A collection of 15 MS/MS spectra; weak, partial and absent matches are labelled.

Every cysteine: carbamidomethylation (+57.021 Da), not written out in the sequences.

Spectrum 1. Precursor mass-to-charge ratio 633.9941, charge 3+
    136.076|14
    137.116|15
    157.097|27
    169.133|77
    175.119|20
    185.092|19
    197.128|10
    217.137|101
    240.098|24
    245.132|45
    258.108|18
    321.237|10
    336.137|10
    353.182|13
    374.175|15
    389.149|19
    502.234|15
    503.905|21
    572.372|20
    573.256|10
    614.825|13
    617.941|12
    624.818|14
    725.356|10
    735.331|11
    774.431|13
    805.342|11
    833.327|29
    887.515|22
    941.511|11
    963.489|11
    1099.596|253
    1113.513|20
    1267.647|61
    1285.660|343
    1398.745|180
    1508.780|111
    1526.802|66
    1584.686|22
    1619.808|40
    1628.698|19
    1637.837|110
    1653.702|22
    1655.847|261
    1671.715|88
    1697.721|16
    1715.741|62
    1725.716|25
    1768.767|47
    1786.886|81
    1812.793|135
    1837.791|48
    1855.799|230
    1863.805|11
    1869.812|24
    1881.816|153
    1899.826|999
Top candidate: LMEQLGEPDLSDK(+8.01)DR(+10.01)K(+8.01)
Probability: 0.99
Neutral mass: 1898.960 Da
Marked peaks: 137.116: y1-H2O+; 217.137: a2+; 240.098: internal EQ-H2O; 245.132: b2+; 258.108: internal EQ; 321.237: y2+; 374.175: b3+; 389.149: internal MEQ; 502.234: b4+; 572.372: y4+; 614.825: y10++; 774.431: y6+; 887.515: y7+; 1099.596: y9+; 1267.647: y11-H2O+; 1285.660: y11+; 1398.745: y12+; 1508.780: y13-H2O+; 1526.802: y13+; 1637.837: y14-H2O+; 1655.847: y14+; 1786.886: y15+

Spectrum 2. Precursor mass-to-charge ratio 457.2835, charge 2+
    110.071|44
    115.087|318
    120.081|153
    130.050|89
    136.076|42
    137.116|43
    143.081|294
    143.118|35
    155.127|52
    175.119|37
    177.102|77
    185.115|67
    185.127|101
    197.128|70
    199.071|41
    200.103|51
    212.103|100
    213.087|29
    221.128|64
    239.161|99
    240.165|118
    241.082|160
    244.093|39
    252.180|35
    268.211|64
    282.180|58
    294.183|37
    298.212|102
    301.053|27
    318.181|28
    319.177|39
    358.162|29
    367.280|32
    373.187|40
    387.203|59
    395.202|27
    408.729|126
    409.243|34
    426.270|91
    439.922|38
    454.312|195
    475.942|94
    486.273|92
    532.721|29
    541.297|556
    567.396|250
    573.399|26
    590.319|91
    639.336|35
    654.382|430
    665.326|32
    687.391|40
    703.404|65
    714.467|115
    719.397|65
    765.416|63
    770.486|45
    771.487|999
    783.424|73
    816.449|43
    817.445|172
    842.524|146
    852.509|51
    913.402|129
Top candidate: AAGFISVLK(+8.01)
Probability: 0.99
Neutral mass: 912.552 Da
Marked peaks: 115.087: a2+; 120.081: F immonium; 137.116: y1-H2O+; 143.081: b2+; 155.127: y1+; 200.103: b3+; 268.211: y2+; 318.181: internal GFI; 367.280: y3+; 454.312: y4+; 567.396: y5+; 714.467: y6+; 771.487: y7+; 842.524: y8+

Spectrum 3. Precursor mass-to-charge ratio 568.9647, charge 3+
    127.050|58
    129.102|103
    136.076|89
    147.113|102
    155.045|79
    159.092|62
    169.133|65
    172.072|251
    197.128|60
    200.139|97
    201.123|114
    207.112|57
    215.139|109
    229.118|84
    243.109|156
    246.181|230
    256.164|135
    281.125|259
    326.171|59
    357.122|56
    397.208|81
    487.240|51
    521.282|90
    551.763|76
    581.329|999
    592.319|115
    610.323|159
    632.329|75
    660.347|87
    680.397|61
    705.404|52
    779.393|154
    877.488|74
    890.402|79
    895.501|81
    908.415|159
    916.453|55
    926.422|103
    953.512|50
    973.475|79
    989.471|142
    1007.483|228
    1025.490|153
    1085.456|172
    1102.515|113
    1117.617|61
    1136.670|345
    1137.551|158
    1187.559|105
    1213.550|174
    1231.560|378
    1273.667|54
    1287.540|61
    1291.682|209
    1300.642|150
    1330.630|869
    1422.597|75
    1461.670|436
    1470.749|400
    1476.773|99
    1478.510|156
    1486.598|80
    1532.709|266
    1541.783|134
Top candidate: EVLASHDSSVVPLDAR(+10.01)
Probability: 0.85
Neutral mass: 1703.872 Da
Marked peaks: 201.123: a2+; 229.118: b2+; 256.164: y2+; 326.171: internal PLD; 397.208: internal PLDA; 581.329: y5+; 680.397: y6+; 908.415: b9-H2O+; 926.422: b9+; 1007.483: b10-H2O+; 1025.490: b10+; 1476.773: y14+

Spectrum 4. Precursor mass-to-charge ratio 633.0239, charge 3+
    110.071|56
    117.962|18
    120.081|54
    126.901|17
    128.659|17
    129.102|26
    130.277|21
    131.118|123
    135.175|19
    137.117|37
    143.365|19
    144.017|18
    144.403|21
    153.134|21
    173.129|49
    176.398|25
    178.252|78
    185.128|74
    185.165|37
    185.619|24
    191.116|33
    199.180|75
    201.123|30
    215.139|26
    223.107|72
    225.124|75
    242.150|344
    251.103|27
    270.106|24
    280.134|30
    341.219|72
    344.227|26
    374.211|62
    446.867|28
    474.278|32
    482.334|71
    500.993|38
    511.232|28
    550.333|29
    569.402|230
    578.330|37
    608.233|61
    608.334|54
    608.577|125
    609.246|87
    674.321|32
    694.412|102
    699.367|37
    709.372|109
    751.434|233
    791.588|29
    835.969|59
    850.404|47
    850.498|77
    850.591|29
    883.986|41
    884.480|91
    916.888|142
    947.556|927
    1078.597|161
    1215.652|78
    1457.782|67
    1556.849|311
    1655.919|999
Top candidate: LQVVLEHMPVGPDAILR(+10.01)
Probability: 0.99
Neutral mass: 1896.050 Da
Marked peaks: 110.071: H immonium; 185.128: y1+; 225.124: b2-NH3+; 242.150: b2+; 270.106: internal GPD; 341.219: b3+; 474.278: y9++; 482.334: y4+; 511.232: internal LEHM; 608.334: y11++; 694.412: y6+; 699.367: b13-H2O++; 751.434: y7+; 850.498: y8+; 883.986: y16-NH3++; 947.556: y9+; 1078.597: y10+; 1215.652: y11+; 1457.782: y13+; 1556.849: y14+; 1655.919: y15+

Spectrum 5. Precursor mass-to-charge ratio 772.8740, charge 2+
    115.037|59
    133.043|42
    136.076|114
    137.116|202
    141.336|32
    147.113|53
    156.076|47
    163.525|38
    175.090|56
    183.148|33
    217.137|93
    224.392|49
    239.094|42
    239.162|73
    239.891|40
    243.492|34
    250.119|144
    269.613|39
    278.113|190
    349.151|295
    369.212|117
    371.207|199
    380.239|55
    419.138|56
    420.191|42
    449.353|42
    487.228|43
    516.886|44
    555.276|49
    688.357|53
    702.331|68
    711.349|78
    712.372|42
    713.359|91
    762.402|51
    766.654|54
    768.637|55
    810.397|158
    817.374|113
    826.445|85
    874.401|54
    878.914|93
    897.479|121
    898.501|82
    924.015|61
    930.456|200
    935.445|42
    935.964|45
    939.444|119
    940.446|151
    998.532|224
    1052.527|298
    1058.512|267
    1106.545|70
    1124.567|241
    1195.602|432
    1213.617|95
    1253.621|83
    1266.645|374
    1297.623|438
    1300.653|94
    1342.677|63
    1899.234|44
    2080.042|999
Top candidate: AMGNLQIDFADPSR(+10.01)
Probability: 0.85
Neutral mass: 1543.733 Da
Marked peaks: 175.090: a2+; 369.212: y3+; 487.228: b5+; 555.276: y5+; 711.349: b7-NH3+; 817.374: y7+; 930.456: y8+; 1058.512: y9+; 1342.677: y12+

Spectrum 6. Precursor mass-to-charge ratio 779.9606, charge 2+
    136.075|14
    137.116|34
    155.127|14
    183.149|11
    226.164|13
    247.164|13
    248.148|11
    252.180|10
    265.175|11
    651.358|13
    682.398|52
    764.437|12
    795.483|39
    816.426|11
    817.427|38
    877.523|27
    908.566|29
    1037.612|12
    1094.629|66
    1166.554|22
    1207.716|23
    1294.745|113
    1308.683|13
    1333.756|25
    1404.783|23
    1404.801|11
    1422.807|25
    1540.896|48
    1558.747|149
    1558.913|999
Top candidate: K(+8.01)QSLGELIGTLNAAK(+8.01)
Probability: 0.99
Neutral mass: 1557.907 Da
Marked peaks: 137.116: y1-H2O+; 155.127: y1+; 226.164: y2+; 247.164: b2-H2O+; 248.148: b2-NH3+; 265.175: b2+; 651.358: b6+; 682.398: y7+; 764.437: b7+; 795.483: y8+; 877.523: b8+; 908.566: y9+; 1037.612: y10+; 1094.629: y11+; 1207.716: y12+; 1294.745: y13+; 1333.756: b13+; 1404.801: b14+; 1422.807: y14+; 1558.913: precursor+

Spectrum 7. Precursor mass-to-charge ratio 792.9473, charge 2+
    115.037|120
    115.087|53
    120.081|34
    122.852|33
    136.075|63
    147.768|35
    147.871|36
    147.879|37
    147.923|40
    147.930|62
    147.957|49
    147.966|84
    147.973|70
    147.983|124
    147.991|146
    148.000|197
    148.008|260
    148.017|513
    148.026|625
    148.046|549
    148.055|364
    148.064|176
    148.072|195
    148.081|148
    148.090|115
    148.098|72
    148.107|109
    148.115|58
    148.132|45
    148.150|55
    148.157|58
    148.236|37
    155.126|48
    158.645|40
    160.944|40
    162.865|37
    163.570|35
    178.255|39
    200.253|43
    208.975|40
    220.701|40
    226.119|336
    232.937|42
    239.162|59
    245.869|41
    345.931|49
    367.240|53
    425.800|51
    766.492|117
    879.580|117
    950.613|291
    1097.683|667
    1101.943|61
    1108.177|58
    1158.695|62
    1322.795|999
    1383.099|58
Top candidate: FDPQFALTNIAVLK(+8.01)
Probability: 0.75
Neutral mass: 1583.880 Da
Marked peaks: 120.081: F immonium; 155.126: y1+; 766.492: y7+; 879.580: y8+; 950.613: y9+; 1097.683: y10+; 1322.795: y12+

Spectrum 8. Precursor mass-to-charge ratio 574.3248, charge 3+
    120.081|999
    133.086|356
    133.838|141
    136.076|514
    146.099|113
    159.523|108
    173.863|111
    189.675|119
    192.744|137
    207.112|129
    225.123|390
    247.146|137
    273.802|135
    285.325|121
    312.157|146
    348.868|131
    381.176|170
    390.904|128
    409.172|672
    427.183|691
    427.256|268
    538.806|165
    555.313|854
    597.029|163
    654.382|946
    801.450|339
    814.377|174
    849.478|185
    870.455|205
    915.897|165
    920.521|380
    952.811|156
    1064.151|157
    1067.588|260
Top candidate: VK(+8.01)EEIIEAFVQELR(+10.01)
Probability: 0.90
Neutral mass: 1719.953 Da
Marked peaks: 120.081: F immonium; 247.146: internal FV; 427.256: y3+; 555.313: y4+; 654.382: y5+; 801.450: y6+; 849.478: b7+; 920.521: b8+; 1067.588: b9+

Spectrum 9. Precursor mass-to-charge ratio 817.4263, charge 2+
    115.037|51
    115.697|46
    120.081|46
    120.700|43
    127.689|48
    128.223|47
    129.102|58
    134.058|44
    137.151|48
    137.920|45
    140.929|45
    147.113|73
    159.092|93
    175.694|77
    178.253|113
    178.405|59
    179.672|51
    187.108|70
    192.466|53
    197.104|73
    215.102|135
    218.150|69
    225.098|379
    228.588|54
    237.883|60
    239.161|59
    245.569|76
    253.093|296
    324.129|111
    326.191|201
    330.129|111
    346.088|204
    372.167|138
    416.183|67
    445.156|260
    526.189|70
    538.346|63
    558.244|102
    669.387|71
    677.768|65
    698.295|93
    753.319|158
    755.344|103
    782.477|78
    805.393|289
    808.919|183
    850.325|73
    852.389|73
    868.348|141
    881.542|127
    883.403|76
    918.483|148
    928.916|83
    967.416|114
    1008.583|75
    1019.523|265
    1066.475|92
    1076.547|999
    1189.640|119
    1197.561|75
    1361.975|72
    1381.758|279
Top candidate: DHADSNIVIMLVGNK(+8.01)
Probability: 0.99
Neutral mass: 1632.838 Da
Marked peaks: 225.098: a2+; 253.093: b2+; 324.129: b3+; 326.191: y3+; 526.189: b5+; 538.346: y5+; 669.387: y6+; 753.319: b7+; 782.477: y7+; 808.919: precursor-NH3++; 852.389: b8+; 881.542: y8+; 1381.758: y13+

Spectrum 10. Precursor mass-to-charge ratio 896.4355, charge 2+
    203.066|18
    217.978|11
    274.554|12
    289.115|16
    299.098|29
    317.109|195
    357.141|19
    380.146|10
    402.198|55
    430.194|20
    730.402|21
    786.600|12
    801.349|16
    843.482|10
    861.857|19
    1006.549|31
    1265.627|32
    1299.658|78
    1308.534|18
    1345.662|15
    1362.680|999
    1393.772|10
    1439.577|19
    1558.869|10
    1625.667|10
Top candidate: DSNIPGSDYINANYIK(+8.01)
Probability: 0.90
Neutral mass: 1790.856 Da
Marked peaks: 203.066: b2+; 289.115: a3+; 299.098: b3-H2O+; 317.109: b3+; 357.141: internal PGSD; 402.198: a4+; 430.194: b4+; 730.402: y6+; 843.482: y7+; 1006.549: y8+; 1265.627: y11+; 1345.662: y12-NH3+; 1362.680: y12+

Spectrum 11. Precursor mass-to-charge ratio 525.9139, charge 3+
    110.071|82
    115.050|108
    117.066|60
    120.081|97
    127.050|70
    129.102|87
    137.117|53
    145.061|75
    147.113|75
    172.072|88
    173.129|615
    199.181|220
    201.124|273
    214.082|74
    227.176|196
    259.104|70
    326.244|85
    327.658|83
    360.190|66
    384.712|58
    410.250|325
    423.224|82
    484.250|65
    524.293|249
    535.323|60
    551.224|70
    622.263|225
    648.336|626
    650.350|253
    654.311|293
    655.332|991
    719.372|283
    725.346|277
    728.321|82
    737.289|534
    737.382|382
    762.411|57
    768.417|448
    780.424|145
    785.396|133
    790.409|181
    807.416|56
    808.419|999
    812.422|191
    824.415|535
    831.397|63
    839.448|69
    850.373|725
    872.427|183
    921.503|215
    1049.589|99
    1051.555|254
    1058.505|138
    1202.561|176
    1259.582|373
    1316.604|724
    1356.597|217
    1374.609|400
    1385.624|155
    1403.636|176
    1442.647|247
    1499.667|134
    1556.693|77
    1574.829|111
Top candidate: VEDYDAADDVQLSK(+8.01)
Probability: 0.55
Neutral mass: 1574.720 Da
Marked peaks: 137.117: y1-H2O+; 201.124: a2+; 812.422: y7+

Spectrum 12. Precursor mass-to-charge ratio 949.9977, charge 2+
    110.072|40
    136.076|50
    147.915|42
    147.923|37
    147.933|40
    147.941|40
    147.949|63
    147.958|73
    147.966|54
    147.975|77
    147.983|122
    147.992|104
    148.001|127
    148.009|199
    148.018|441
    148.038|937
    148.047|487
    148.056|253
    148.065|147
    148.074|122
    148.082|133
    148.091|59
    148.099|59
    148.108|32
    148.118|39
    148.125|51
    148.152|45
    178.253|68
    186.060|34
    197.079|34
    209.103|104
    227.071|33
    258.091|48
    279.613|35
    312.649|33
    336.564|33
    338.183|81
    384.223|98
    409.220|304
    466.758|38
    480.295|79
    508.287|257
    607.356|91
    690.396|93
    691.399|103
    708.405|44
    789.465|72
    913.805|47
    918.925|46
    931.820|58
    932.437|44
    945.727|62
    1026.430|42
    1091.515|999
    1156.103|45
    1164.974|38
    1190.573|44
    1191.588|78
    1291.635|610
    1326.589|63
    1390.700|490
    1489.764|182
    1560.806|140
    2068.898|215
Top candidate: unassigned
Neutral mass: 1897.981 Da

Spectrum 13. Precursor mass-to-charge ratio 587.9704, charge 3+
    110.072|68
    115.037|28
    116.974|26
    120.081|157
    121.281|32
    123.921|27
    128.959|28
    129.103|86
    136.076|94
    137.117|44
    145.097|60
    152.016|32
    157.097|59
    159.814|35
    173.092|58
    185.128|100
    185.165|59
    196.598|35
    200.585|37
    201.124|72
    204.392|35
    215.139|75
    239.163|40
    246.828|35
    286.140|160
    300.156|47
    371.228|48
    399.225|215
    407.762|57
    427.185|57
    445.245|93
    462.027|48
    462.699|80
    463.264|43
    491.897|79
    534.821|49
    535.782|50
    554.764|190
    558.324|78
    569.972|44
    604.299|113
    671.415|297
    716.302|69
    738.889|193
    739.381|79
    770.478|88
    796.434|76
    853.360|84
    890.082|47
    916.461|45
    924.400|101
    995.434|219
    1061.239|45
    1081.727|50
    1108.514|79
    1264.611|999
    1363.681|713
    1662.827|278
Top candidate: VGELVGVLAAHCQGEGR(+10.01)
Probability: 0.99
Neutral mass: 1760.889 Da
Marked peaks: 110.072: H immonium; 129.103: a2+; 157.097: b2+; 185.128: y1+; 286.140: b3+; 300.156: internal GEL; 371.228: a4+; 399.225: b4+; 427.185: y7++; 462.699: y8++; 554.764: y10++; 604.299: y11++; 716.302: y6+; 738.889: y14++; 853.360: y7+; 924.400: y8+; 995.434: y9+; 1108.514: y10+; 1264.611: y12+; 1363.681: y13+; 1662.827: y16+

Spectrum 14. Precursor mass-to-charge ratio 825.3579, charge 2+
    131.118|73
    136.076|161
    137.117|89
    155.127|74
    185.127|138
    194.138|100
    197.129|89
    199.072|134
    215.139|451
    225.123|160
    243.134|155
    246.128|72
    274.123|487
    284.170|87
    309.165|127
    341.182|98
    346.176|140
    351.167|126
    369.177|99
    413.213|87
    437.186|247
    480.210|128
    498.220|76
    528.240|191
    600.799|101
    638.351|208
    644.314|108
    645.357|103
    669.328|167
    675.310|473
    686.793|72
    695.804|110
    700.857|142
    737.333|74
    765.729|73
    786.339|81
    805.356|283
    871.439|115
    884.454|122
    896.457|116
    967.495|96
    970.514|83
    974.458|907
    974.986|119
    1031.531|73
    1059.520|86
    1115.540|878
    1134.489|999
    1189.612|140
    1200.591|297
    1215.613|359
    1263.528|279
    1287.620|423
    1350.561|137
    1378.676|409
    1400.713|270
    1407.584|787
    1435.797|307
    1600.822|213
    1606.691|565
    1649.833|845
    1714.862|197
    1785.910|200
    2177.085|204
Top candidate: ELGSECGIEFDEEK(+8.01)
Probability: 0.99
Neutral mass: 1648.701 Da
Marked peaks: 137.117: y1-H2O+; 155.127: y1+; 215.139: a2+; 225.123: b2-H2O+; 243.134: b2+; 284.170: y2+; 369.177: b4-H2O+; 413.213: y3+; 498.220: b5-H2O+; 528.240: y4+; 675.310: y5+; 786.339: y6-H2O+; 974.458: y8+; 1134.489: y9+; 1263.528: y10+; 1350.561: y11+; 1407.584: y12+

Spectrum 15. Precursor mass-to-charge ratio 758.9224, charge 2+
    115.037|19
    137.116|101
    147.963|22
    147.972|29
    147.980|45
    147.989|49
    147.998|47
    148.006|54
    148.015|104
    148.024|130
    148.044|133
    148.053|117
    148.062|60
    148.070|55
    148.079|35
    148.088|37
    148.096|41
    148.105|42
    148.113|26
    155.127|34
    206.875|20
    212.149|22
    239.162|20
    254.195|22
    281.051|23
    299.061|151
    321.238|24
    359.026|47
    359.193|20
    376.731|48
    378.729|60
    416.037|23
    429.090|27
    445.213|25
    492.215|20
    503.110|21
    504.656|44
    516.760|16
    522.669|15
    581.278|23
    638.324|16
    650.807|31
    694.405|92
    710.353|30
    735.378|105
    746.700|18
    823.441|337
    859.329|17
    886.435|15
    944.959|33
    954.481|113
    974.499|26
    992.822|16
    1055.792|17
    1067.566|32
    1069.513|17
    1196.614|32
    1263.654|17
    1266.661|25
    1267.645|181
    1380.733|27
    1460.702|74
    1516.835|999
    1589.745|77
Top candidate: K(+8.01)IAELMPGASGAEVK(+8.01)
Probability: 0.99
Neutral mass: 1515.830 Da
Marked peaks: 137.116: y1-H2O+; 155.127: y1+; 254.195: y2+; 321.238: b3+; 445.213: internal AELM; 694.405: b6+; 823.441: y9+; 954.481: y10+; 1067.566: y11+; 1196.614: y12+; 1263.654: b13+; 1267.645: y13+; 1380.733: y14+; 1516.835: precursor+

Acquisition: The sample comes from Homo sapiens. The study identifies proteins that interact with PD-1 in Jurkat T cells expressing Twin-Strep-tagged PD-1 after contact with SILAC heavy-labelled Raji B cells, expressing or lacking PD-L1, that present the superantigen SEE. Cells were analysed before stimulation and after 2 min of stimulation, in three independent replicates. The enzyme used for digestion was trypsin. The mass spectrometer was Orbitrap Fusion Lumos. These are deconvoluted peaks, so an ion of higher charge, the precursor included, can appear at its 1+ m/z.